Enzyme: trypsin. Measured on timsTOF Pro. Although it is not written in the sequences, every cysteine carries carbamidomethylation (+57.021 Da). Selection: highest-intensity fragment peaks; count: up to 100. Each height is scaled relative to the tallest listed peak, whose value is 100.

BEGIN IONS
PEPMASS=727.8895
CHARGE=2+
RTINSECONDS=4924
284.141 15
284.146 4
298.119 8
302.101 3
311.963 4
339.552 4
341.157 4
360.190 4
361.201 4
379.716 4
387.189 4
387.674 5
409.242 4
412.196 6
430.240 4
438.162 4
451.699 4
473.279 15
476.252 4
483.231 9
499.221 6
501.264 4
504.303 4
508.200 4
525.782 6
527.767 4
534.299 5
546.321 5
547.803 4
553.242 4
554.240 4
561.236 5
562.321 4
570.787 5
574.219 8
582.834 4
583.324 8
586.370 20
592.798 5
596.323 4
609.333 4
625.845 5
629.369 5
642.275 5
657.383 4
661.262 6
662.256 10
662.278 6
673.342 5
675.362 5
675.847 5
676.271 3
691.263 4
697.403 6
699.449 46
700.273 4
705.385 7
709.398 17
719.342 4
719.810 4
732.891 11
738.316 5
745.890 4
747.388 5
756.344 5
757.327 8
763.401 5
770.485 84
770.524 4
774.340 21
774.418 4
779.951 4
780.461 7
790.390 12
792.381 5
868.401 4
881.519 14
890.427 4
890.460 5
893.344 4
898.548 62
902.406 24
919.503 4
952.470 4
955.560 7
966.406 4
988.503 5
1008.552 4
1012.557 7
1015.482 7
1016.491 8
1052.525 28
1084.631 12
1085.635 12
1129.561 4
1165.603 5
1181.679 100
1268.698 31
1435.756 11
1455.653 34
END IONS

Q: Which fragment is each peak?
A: 473.28 [y4] | 586.37 [y5 +L] | 699.45 [y6 +L] | 770.49 [y7 +A] | 898.55 [y8 +Q] | 1084.63 [y9 +W] | 1181.68 [y10 +P] | 1268.70 [y11 +S] | 756.34 [b7] | 881.52 [y8-NH3] | 534.30 [y9-NH3²⁺] | 582.83 [y10-NH3²⁺] | 625.85 [y11-H2O²⁺] | 738.32 [b7-H2O] | 284.14 [int(PW)] | 412.20 [int(PWQ)] | 596.32 [int(PWQAL)] | 709.40 [int(PWQALL)] | 1085.64 [y9 13C]

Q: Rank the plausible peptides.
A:
* GESPWQALLLNAR | confident
Looks chimeric with: HTDGYSLQLLYVDEIGQTK, charge 3, m/z 727.37; its peaks: 546.32 [y5] | 661.26 [b6] | 774.34 [b7] | 790.39 [y7] | 902.41 [b8] | 1015.48 [b9] | 1052.53 [y9] | 1165.60 [y10]